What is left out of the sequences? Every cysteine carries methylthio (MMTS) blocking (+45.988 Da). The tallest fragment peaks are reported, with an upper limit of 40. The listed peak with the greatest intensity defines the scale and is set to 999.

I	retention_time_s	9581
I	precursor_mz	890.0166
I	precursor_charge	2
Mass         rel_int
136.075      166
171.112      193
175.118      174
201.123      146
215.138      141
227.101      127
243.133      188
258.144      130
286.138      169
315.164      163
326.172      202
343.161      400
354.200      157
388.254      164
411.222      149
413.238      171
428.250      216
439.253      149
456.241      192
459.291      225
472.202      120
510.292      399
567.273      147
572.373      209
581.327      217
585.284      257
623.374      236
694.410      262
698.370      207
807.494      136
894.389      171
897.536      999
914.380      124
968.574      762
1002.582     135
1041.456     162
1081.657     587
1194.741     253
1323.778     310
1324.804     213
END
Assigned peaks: y3 +IQK = 388.254 | y4 +A = 459.291 | y5 +L = 572.373 | y8 +PEV = 897.536 | y9 +A = 968.574 | y10 +L = 1081.657 | y11 +I = 1194.741 | y12 +E = 1323.778 | b3 +GDL = 286.138 | b4 +G = 343.161 | b5 +I = 456.241 | b6 +E = 585.284 | b7 +I = 698.370 | b6-18 = 567.273 | a3 = 258.144 | a4 = 315.164 | a5 = 428.250 | int(LG) = 171.112 | int(IE-28) = 215.138 | int(PE) = 227.101 | int(IE) = 243.133 | int(PEV) = 326.172 | int(LAPE) = 411.222 | int(LGIE) = 413.238 | int(PEVL) = 439.253 | int(PEVLA) = 510.292 | int(PEVLAI) = 623.374
Candidate peptides:
* GDLGIEILAPEVLAIQK - very high
PTMs: none
Theoretical neutral mass: 1778.0190 Da
Share of listed intensity explained: 77%
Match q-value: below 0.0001
Protein: Pyruvate kinase 2 (PYK2, P52489)
Location: 267-283
Organism: Saccharomyces cerevisiae
Neutral mass: 1778.019 Da
Order not shown by the fragments: G1-L3, P10-V12, I15-K17

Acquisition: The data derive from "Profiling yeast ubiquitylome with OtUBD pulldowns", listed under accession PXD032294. Organism: Saccharomyces cerevisiae. The sample: material: whole cell lysate, affinity pulldown eluate; medium: YPD; time: mid-exponential phase. Cleaved with trypsin. What were the spectra measured on? Q Exactive.